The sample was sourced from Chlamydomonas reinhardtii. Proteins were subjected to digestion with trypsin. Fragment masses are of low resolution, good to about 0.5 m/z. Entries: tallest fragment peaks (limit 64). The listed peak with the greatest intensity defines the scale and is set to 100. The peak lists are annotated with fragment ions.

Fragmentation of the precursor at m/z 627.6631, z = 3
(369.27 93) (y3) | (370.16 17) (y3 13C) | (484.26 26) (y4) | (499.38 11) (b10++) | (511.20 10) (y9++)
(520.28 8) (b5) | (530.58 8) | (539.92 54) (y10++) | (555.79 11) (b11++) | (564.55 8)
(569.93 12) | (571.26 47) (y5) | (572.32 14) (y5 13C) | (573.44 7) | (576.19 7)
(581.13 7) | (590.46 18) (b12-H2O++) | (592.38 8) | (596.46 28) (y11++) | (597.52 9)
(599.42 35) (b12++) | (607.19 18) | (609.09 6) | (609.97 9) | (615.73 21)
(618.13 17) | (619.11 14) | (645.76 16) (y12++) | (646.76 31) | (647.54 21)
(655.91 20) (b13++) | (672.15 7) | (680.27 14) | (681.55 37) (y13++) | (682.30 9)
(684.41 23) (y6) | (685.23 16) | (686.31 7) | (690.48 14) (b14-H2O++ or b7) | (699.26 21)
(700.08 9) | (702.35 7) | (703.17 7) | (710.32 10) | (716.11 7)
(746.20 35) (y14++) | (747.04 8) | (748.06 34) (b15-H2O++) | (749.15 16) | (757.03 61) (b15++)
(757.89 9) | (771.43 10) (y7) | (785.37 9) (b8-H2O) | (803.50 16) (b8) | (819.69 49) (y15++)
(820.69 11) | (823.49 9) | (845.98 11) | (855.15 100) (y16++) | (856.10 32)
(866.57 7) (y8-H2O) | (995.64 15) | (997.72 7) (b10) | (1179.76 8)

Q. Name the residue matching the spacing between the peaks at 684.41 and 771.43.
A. Observed 87.02, residue mass 87.03, matched to serine (S).

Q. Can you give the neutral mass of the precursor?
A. By the relation M = (m/z − 1.00728) × 3, M is 1879.967 Da.

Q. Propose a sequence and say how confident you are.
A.
1) ATAFEAVLGHLSLSDPPR | high, 99%

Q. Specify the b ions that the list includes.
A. b5, b8, b10, b11, b12, b13 and b15.

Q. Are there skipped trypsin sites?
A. No missed cleavages.

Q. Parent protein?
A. RNase III domain-containing protein (CHLRE_07g354800v5, A0A2K3DLK5), residues 182 to 199.